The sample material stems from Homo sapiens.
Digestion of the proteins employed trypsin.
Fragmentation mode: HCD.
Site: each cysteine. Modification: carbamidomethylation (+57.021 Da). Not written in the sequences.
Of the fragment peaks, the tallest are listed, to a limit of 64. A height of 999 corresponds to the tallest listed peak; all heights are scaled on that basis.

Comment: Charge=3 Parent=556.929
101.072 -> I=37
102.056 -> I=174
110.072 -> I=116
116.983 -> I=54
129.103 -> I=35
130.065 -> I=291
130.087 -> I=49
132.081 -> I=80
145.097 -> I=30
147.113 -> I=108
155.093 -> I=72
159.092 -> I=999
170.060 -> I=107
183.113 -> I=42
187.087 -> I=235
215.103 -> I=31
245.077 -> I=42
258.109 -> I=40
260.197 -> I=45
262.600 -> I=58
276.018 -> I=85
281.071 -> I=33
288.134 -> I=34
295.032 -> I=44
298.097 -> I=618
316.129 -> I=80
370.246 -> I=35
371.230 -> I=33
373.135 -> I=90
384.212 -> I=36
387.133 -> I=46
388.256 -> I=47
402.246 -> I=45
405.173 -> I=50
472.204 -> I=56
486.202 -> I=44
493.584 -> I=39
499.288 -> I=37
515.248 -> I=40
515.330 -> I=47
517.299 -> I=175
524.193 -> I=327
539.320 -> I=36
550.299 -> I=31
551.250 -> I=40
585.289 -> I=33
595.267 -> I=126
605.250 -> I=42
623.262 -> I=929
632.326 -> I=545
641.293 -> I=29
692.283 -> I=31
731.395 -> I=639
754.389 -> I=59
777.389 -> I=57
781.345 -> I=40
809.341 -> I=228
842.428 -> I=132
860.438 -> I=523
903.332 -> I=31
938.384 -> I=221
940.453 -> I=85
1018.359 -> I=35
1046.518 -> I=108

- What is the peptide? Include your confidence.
  HCPEVWEVDEQIK [99%]

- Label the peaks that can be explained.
  147.113 [y1], 260.197 [y2], 388.256 [y3], 517.299 [y4], 632.326 [y5], 731.395 [y6], 860.438 [y7], 1046.518 [y8], 298.097 [b2], 524.193 [b4], 262.600 [b4^2+], 623.262 [b5], 809.341 [b6], 405.173 [b6^2+], 938.384 [b7], 129.103 [y1-18], 130.087 [y1-17], 370.246 [y3-18], 371.230 [y3-17], 499.288 [y4-18], 842.428 [y7-18], 515.248 [y8-17^2+], 605.250 [b5-18], 595.267 [a5], 781.345 [a6], 551.250 [p-17^3+], 215.103 [internal-VD], 245.077 [internal-DE], 258.109 [internal-EQ], 288.134 [internal-WE-28], 316.129 [internal-WE], 373.135 [internal-DEQ], 387.133 [internal-CPE], 472.204 [internal-VDEQ], 486.202 [internal-CPEV], 641.293 [internal-PEVWE], 101.072 [imm Q], 102.056 [imm E], 110.072 [imm H], 159.092 [imm W]

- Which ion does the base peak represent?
  At m/z 159.092 the ion is imm W, which denotes the immonium ion of tryptophan.

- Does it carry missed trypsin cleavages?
  None present.